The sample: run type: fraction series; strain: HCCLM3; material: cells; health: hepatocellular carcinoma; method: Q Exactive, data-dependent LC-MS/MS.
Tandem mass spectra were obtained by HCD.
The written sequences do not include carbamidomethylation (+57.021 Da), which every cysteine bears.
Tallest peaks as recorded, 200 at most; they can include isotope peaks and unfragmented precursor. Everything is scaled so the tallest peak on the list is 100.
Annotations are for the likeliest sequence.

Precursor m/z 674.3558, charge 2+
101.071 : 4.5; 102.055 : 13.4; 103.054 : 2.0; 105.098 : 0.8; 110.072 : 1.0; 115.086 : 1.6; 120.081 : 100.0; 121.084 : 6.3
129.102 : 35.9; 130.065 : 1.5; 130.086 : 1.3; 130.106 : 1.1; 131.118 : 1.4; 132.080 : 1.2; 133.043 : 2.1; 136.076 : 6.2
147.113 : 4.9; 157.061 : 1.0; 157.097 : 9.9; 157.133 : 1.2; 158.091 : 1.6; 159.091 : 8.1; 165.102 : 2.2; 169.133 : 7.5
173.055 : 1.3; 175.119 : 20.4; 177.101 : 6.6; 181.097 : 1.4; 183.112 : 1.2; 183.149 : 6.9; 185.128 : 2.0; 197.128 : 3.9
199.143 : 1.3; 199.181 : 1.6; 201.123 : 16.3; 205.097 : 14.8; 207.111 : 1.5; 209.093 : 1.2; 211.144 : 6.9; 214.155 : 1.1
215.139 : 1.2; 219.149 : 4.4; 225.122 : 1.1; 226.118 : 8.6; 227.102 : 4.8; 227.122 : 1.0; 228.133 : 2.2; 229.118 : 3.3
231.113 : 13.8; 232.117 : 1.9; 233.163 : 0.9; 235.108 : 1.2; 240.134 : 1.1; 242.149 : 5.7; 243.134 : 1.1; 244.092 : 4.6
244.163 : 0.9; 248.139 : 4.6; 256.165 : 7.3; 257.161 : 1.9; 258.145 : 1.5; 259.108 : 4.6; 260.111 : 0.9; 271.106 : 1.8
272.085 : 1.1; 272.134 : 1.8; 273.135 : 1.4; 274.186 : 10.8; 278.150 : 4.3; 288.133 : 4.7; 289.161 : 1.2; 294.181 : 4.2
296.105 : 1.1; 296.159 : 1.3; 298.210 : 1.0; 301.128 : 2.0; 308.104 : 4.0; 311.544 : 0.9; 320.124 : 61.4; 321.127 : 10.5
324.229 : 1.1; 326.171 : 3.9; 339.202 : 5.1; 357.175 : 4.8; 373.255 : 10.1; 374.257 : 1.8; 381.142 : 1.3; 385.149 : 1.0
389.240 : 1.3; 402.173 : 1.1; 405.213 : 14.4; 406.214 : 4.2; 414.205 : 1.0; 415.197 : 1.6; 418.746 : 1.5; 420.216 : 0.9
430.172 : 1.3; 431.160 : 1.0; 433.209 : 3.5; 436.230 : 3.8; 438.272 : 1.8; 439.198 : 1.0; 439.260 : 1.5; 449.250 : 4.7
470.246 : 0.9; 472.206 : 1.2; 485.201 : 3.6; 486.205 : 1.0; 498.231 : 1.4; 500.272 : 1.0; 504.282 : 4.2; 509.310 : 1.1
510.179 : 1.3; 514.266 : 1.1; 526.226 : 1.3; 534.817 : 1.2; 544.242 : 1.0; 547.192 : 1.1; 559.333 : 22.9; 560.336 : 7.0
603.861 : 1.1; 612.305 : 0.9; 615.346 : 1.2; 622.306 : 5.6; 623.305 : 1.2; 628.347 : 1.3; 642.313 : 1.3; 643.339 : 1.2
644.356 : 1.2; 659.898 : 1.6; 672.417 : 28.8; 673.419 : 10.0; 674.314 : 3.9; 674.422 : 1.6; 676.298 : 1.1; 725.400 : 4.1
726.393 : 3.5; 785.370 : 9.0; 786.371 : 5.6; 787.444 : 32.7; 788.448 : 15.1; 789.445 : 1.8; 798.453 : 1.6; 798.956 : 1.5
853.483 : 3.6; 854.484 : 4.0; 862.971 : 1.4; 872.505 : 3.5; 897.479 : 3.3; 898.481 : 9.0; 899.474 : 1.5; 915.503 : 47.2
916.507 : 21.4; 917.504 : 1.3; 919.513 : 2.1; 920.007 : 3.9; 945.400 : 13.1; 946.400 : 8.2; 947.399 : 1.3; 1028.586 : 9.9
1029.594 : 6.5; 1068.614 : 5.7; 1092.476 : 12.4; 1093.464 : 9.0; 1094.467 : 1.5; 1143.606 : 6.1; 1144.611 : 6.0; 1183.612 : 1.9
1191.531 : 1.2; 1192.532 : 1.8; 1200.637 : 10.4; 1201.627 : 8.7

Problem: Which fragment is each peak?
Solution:
175.119  y1 +R
274.186  y2 +V
373.255  y3 +V
559.333  y4 +W
672.417  y5 +I
787.444  y6 +D
915.503  y7 +Q
1028.586  y8 +I
1143.606  y9 +D
1200.637  y10 +G
205.097  b2 +FG
320.124  b3 +D
433.209  b4 +I
676.298  b6 +QD
158.091  y1-NH3
257.161  y2-NH3
898.481  y7-NH3
449.250  y7-H2O++
1183.612  y10-NH3
415.197  b4-H2O
544.242  b5-NH3
177.101  a2
405.213  a4
173.055  int(GD)
199.143  int(VV)
201.123  int(DI-CO)
214.155  int(IQ-CO)
229.118  int(DI)
242.149  int(IQ)
244.092  int(QD)
357.175  int(DIQ)
472.206  int(DIQD)
514.266  int(DIWV)
101.071  immonium Q
120.081  immonium F
159.091  immonium W
121.084  immonium F M+1
321.127  b3 M+1
374.257  y3 M+1
406.214  a4 M+1
560.336  y4 M+1
673.419  y5 M+1
674.422  y5 M+2
788.448  y6 M+1
789.445  y6 M+2
916.507  y7 M+1
917.504  y7 M+2
1029.594  y8 M+1
1144.611  y9 M+1

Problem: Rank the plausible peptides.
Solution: FGDIQDIWVVR, very high
Likely interfering peptide: GVVFCYWFNR/2 at m/z 674.32, with b2 157.097, b3 256.165, y2 289.161, y3 436.230, y4 622.306, y5 785.370, y6 945.400, y7 1092.476, y8 1191.531